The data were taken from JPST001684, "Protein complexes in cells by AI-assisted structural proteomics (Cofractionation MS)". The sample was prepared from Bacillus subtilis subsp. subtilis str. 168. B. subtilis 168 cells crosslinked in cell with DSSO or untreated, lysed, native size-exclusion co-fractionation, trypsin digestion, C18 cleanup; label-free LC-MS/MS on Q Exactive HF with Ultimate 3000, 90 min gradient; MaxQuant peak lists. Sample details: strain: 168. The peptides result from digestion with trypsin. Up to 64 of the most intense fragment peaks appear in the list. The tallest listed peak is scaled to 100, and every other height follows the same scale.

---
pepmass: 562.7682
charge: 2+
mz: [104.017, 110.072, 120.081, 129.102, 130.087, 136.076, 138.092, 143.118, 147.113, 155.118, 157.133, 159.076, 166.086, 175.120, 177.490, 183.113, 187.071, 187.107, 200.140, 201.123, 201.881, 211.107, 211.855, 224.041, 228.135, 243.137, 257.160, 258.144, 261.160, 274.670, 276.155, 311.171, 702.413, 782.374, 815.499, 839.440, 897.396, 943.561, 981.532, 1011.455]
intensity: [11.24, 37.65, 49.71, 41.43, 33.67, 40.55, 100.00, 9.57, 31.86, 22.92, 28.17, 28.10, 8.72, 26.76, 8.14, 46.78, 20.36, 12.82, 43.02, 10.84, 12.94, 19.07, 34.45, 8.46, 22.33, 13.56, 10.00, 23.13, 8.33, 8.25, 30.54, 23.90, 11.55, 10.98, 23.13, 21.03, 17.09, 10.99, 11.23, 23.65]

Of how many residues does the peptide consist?
It contains 9 residues.

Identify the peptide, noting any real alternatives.
LNDMDFIEK [almost certain]

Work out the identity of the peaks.
120.081 = imm. F | 129.102 = y1-H2O | 130.087 = y1-NH3 | 147.113 = y1 | 200.140 = a2 | 211.107 = b2-NH3 | 228.135 = b2 | 258.144 = y2-H2O | 276.155 = y2 | 782.374 = y6 | 897.396 = y7 | 1011.455 = y8

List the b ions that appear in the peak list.
b2.